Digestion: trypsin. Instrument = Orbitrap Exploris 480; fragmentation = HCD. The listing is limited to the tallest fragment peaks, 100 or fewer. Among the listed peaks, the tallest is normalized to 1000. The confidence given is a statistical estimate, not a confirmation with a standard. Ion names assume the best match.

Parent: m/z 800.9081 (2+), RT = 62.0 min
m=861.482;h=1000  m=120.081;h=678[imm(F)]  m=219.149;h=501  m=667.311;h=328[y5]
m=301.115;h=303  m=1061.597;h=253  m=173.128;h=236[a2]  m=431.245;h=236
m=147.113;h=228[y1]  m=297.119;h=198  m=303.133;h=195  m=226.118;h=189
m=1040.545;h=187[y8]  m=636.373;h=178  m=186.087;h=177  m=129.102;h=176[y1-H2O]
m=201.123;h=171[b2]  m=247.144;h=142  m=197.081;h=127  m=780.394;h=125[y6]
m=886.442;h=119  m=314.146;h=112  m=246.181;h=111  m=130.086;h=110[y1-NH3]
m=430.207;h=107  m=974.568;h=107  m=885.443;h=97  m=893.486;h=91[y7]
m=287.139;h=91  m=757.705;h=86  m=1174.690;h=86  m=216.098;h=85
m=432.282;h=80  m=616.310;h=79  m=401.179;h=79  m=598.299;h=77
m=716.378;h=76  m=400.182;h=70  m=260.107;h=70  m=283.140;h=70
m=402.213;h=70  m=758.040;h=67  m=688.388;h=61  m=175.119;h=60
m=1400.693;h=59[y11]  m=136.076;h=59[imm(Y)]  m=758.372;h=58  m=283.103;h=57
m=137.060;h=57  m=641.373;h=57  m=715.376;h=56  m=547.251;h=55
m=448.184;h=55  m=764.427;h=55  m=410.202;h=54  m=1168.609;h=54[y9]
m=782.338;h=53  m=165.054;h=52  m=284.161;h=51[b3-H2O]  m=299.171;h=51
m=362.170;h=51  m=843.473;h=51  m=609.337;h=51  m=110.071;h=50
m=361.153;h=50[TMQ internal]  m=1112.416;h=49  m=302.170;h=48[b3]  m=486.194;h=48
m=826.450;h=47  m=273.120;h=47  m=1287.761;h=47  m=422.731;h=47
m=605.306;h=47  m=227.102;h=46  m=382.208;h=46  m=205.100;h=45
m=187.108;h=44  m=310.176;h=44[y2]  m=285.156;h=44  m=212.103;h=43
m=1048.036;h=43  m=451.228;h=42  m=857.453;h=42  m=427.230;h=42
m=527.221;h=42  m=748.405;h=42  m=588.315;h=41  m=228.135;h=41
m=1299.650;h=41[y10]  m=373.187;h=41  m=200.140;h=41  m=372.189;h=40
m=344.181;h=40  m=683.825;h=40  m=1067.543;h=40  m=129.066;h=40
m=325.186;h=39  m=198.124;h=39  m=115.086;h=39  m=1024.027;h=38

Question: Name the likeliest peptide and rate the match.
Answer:
1) TVTMQFLLPEMYK (very high, 99%)

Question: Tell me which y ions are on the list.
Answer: y1, y2, y5, y6, y7, y8, y9, y10 and y11.

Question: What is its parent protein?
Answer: (rape) hypothetical protein (DARMORV10_A04P29110.1, A0A817AXS6, Brassica napus), residues 203 to 215; the same sequence is also encoded elsewhere (other genes: 5).